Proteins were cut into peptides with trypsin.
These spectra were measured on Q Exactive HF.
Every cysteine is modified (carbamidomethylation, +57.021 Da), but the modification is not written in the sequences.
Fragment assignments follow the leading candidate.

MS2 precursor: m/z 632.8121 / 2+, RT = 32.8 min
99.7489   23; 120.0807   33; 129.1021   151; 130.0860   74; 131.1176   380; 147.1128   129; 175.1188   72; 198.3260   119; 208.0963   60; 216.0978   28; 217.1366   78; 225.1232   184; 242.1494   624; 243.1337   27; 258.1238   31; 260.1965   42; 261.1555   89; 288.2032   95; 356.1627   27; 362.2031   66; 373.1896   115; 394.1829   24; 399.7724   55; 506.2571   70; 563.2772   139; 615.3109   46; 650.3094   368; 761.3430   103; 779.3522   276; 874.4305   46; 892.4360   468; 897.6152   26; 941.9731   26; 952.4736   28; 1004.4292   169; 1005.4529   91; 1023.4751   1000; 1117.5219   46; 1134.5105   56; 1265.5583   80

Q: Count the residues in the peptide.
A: Residue count: 12.

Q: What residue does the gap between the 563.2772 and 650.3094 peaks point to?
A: Gap: 87.0322 | Match: serine (S) | Residue mass: 87.0320

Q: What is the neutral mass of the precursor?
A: In daltons, 1263.610, from (m/z − 1.00728) × 2.

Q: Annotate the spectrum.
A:
  1023.4751 y10
  242.1494 b2
  892.4360 y9
  650.3094 y7
  779.3522 y8
  225.1232 b2-NH3
  129.1021 y1-H2O
  563.2772 y6
  147.1128 y1
  373.1896 b3
  761.3430 y8-H2O
  261.1555 y2
  130.0860 y1-NH3
  506.2571 y5
  362.2031 y3
  1134.5105 y11-NH3
  874.4305 y9-H2O
  615.3109 b5
  216.0978 int(TN)
  356.1627 b3-NH3
  243.1337 int(LE)

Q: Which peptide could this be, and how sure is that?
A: LQMLESGGSTNK
Match confidence: 98%